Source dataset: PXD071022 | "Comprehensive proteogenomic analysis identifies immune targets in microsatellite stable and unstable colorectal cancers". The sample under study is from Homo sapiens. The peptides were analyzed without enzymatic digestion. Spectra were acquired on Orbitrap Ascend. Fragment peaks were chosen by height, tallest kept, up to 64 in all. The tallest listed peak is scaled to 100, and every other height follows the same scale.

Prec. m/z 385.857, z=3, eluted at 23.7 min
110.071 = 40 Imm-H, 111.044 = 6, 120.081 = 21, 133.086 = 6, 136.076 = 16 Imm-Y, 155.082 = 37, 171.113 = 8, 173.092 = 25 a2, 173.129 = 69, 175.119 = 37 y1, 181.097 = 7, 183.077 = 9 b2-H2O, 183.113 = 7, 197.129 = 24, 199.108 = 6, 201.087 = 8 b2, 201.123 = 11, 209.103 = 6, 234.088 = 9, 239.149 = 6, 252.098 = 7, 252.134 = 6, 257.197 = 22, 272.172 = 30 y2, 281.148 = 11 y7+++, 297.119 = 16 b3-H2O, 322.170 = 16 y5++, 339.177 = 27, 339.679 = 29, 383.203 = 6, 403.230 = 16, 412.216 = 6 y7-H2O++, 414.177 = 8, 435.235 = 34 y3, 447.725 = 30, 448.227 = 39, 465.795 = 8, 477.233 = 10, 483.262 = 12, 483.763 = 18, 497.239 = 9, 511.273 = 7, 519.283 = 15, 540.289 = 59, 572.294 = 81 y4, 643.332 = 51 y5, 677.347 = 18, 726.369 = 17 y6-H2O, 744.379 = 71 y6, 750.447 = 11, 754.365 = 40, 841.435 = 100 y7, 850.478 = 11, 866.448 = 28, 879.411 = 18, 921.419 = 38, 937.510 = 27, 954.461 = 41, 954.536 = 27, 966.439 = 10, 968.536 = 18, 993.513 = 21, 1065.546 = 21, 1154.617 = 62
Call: EANPTAHYPR
Certainty: 99%
Lower-ranked matches: none close
PTMs: none | Monoisotopic mass: 1154.5469 Da | Matched intensity: 38% | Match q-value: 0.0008 | Order taken from the database: E1-A2
Probable second peptide in the scan: TVFEHHVER (3+, m/z 385.20): b2 201.123, y3 403.230, b4 477.233, y4 540.289, y5 677.347